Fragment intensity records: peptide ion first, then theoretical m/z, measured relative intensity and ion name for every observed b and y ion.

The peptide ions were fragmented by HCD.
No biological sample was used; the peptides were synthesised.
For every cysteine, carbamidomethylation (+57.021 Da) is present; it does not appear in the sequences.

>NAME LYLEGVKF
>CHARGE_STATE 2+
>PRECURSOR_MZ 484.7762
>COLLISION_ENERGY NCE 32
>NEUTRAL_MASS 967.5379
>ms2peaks
692.398 (Intensität 999) y6; 294.181 (Intensität 679) y2; 277.155 (Intensität 500) b2
855.461 (Intensität 250) y7; 579.314 (Intensität 220) y5; 166.086 (Intensität 210) y1
450.271 (Intensität 210) y4; 393.250 (Intensität 40) y3; 390.239 (Intensität 20) b3

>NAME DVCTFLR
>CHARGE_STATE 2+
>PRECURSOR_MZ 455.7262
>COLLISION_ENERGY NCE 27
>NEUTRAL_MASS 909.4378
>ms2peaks
696.350 (Intensität 999) y5; 536.319 (Intensität 340) y4; 348.679 (Intensität 220) y5 2+
215.103 (Intensität 180) b2; 435.271 (Intensität 140) y3; 175.119 (Intensität 70) y1
288.203 (Intensität 40) y2; 375.133 (Intensität 30) b3; 398.213 (Intensität 10) y6 2+

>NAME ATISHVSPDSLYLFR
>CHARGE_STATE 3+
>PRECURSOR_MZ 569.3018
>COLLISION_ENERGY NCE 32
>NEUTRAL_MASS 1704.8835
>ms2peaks
598.335 (Intensität 999) y4; 435.271 (Intensität 470) y3; 696.367 (Intensität 230) b7
322.187 (Intensität 220) y2; 609.336 (Intensität 190) b6; 798.451 (Intensität 180) y6
995.479 (Intensität 150) b10; 711.419 (Intensität 130) y5; 175.119 (Intensität 120) y1
173.092 (Intensität 100) b2; 1097.563 (Intensität 100) y9; 1010.531 (Intensität 90) y8
510.267 (Intensität 80) b5; 908.447 (Intensität 80) b9; 913.478 (Intensität 80) y7
505.769 (Intensität 70) y8 2+; 299.671 (Intensität 50) y4 2+; 1108.563 (Intensität 50) b11
498.243 (Intensität 40) b10 2+; 667.349 (Intensität 40) y11 2+; 710.865 (Intensität 40) y12 2+
767.407 (Intensität 40) y13 2+; 1196.631 (Intensität 40) y10; 454.727 (Intensität 20) b9 2+
817.930 (Intensität 20) y14 2+

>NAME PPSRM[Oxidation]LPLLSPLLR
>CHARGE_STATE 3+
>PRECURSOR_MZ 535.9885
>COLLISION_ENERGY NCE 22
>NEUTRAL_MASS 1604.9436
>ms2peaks
511.297 (Intensität 999) b9 2+; 754.953 (Intensität 999) y13 2+; 454.755 (Intensität 500) b8 2+
585.372 (Intensität 500) y5

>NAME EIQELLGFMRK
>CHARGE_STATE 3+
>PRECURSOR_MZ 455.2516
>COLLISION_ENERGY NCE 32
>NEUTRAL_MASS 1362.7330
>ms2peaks
638.344 (Intensität 999) y5; 751.428 (Intensität 380) y6; 376.218 (Intensität 280) y6 2+
319.676 (Intensität 200) y5 2+; 434.254 (Intensität 170) y3; 581.323 (Intensität 150) y4
864.512 (Intensität 140) y7; 432.760 (Intensität 110) y7 2+; 497.281 (Intensität 110) y8 2+
243.134 (Intensität 100) b2; 371.193 (Intensität 100) b3; 561.310 (Intensität 90) y9 2+
291.165 (Intensität 50) y4 2+; 147.113 (Intensität 40) y1; 303.214 (Intensität 40) y2
993.555 (Intensität 40) y8; 500.235 (Intensität 30) b4

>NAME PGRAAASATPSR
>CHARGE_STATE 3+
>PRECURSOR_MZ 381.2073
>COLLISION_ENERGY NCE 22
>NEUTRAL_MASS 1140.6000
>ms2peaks
359.204 (Intensität 999) y3; 682.363 (Intensität 350) b8; 460.251 (Intensität 340) y4
341.685 (Intensität 230) b8 2+; 180.106 (Intensität 190) y3 2+; 524.294 (Intensität 170) b6
392.209 (Intensität 160) b9 2+; 306.167 (Intensität 150) b7 2+; 531.289 (Intensität 150) y5
611.326 (Intensität 150) b7; 230.629 (Intensität 130) y4 2+; 262.651 (Intensität 130) b6 2+
522.781 (Intensität 130) y11 2+; 618.321 (Intensität 90) y6; 453.257 (Intensität 60) b5
783.411 (Intensität 60) b9; 175.119 (Intensität 40) y1; 227.132 (Intensität 40) b5 2+
262.151 (Intensität 30) y2; 311.183 (Intensität 20) b3; 416.220 (Intensität 20) y9 2+
689.358 (Intensität 10) y7

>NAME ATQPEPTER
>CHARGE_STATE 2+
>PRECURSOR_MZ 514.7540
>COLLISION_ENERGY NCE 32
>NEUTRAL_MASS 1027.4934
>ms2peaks
728.357 (Intensität 999) y6; 502.262 (Intensität 280) y4; 631.305 (Intensität 60) y5
175.119 (Intensität 50) y1; 364.682 (Intensität 50) y6 2+; 856.416 (Intensität 50) y7
173.092 (Intensität 30) b2; 251.635 (Intensität 30) y4 2+; 405.209 (Intensität 20) y3
304.162 (Intensität 10) y2

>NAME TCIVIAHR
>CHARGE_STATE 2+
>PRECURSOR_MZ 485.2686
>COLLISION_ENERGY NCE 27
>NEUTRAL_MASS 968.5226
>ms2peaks
708.452 (Intensität 999) y6; 595.367 (Intensität 959) y5; 262.086 (Intensität 889) b2
496.299 (Intensität 569) y4; 375.170 (Intensität 350) b3; 383.215 (Intensität 320) y3
434.745 (Intensität 210) y7 2+; 175.119 (Intensität 160) y1; 474.238 (Intensität 160) b4
312.178 (Intensität 90) y2; 354.729 (Intensität 40) y6 2+; 868.482 (Intensität 30) y7
587.322 (Intensität 20) b5; 298.187 (Intensität 10) y5 2+; 658.359 (Intensität 10) b6
795.418 (Intensität 10) b7

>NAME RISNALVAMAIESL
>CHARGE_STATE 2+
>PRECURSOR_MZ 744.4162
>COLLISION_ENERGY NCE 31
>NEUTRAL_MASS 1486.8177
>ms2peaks
413.251 (Intensität 999) b8 2+; 1027.572 (Intensität 909) b10; 825.494 (Intensität 759) b8
514.289 (Intensität 589) b10 2+; 478.771 (Intensität 569) b9 2+; 754.457 (Intensität 430) b7
219.134 (Intensität 420) y2; 956.535 (Intensität 400) b9; 1140.656 (Intensität 330) b11
377.732 (Intensität 320) b7 2+; 132.102 (Intensität 270) y1; 1269.698 (Intensität 200) b12
655.389 (Intensität 190) b6; 348.177 (Intensität 130) y3; 542.305 (Intensität 90) b5
461.261 (Intensität 50) y4; 570.832 (Intensität 30) b11 2+

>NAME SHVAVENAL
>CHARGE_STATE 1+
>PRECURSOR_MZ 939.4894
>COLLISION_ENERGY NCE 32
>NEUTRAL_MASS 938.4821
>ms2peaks
395.204 (Intensität 999) b4; 324.167 (Intensität 899) b3; 225.098 (Intensität 779) b2
494.272 (Intensität 420) b5; 623.315 (Intensität 230) b6; 808.395 (Intensität 210) b8
737.358 (Intensität 160) b7; 715.398 (Intensität 20) y7